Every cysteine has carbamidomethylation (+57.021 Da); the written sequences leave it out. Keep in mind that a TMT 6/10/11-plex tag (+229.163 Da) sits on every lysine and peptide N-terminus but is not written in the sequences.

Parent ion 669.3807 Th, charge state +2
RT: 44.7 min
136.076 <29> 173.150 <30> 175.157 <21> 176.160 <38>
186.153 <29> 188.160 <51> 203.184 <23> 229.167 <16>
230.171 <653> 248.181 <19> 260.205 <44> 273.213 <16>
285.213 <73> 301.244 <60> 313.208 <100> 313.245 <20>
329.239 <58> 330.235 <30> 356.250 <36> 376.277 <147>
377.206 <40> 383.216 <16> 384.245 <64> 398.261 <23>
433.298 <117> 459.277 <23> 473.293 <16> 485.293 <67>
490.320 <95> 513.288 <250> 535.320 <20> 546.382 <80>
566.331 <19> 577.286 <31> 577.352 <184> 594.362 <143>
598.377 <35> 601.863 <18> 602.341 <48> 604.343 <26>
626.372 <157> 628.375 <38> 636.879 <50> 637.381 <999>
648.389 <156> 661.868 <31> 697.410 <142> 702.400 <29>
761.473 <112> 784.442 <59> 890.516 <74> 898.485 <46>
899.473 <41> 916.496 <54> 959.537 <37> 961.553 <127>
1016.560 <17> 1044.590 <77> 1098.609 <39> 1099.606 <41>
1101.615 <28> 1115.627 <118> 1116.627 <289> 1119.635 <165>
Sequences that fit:
1. M[+15.9949]AELASNK	0.99
Modified residues: oxidation on M1
Theoretical neutral mass: 1336.7426 Da
Explained intensity: 58%
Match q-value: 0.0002
Peptide ends: one end was not made by the enzyme
Peak assignments:
230.171  tag ion
376.277  y1
377.206  b1
384.245  b2-CH4SO
473.293  y2-NH3
490.320  y2
513.288  b3-CH4SO
577.286  b3
577.352  y3
626.372  b4-CH4SO
637.381  precursor-CH4SO^2+
648.389  y4
697.410  b5-CH4SO
761.473  y5
784.442  b6-CH4SO
890.516  y6
898.485  b7-CH4SO
961.553  y7

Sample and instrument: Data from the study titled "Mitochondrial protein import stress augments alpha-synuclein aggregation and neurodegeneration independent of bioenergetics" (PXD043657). Source species: Mus musculus. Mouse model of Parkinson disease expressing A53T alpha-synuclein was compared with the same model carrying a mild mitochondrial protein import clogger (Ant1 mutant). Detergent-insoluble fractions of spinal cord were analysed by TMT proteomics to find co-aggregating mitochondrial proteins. The sample: material: spinal cord, Triton X-100 insoluble fraction; extract: 0.5% Triton X-100 insoluble fraction. Digestion: trypsin. Measurements were performed with Orbitrap Fusion Lumos as the instrument.